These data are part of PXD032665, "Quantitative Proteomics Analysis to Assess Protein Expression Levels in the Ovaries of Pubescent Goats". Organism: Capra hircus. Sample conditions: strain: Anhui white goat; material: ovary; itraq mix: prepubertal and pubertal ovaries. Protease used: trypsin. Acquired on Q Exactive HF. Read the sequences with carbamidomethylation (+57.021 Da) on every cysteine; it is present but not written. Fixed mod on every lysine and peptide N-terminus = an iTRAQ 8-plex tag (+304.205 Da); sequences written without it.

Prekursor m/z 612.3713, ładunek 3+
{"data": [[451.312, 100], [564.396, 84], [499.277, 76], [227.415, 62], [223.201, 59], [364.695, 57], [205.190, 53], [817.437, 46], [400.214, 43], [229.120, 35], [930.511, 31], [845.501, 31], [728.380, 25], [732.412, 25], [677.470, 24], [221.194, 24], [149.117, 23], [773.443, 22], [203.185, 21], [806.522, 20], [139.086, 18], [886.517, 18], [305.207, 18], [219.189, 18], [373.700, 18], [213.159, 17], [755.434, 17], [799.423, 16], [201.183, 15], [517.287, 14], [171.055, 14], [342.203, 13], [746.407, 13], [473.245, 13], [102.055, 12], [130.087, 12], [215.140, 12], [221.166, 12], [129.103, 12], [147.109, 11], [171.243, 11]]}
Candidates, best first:
1. DPTQAIANRLK: almost certain, 98%
PTMs: only the fixed ones; Theoretical neutral mass: 1834.0886 Da; Precursor error: +1.9 ppm; Matched intensity: 35%; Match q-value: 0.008; Organism: Capra hircus; Stretches of unproven order: D1-P2, T3-A5, A7-R9
Fragment annotation: y1 (451.312); y2 (564.396); b2 (517.287); b5 (817.437); b6 (930.511); b2-H2O (499.277); b4-H2O (728.380); b5-H2O (799.423); whole tag (305.207)